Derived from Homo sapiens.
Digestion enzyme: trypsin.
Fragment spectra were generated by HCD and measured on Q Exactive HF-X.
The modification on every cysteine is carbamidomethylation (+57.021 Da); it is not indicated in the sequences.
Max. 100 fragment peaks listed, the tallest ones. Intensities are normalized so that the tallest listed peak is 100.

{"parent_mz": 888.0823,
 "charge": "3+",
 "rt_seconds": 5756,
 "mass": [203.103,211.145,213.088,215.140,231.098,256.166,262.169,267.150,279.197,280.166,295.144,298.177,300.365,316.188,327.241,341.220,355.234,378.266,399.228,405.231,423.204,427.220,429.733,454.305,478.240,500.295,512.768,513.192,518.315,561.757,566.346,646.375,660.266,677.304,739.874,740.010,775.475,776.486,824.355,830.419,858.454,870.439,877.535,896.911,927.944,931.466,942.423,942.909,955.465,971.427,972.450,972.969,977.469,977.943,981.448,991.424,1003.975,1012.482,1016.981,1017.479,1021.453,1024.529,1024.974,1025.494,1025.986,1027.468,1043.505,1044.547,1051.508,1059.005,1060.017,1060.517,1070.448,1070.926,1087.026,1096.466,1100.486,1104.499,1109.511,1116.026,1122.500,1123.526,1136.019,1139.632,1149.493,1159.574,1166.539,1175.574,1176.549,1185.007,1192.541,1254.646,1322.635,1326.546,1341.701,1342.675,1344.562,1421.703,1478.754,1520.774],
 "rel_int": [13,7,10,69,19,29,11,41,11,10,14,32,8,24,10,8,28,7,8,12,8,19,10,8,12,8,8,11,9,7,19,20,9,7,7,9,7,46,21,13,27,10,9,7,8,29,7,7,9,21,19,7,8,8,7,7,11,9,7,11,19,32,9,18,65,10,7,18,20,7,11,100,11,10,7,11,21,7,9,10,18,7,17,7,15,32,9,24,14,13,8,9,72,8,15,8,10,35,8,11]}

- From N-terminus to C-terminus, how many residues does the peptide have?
  It contains 23 residues.

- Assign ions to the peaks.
  1060.517 y19-H3PO4^2+; 215.140 b2; 776.486 y7; 298.177 b3-H2O; 316.188 b3; 1175.574 y21-H3PO4^2+; 1100.486 y19-H2O^2+; 566.346 y5; 427.220 b4-H2O; 1341.701 y12; 1070.448 b9; 279.197 y2; 262.169 y2-NH3; 870.439 y15^2+; 1254.646 y11; 1109.511 y19^2+; 877.535 y8; 977.469 y17^2+; 1192.541 b21^2+; 927.944 y16^2+; 399.228 TPIS internal; 1478.754 y13; 378.266 y3; 1139.632 y10; 739.874 y13^2+

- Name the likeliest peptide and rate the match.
  TLTEPS(ph)VDFNHSDDFTPISTVQK(+4) - near certain, 99%

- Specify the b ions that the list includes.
  b2, b3, b9 and b21.

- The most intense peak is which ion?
  m/z 1060.517 is due to y19-H3PO4^2+, that is, the last 19 residues (PSVDFNHSDDFTPISTVQK), charge 2+ after loss of phosphoric acid.

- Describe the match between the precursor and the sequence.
  Calc. m/z 888.0789, error +3.8 ppm.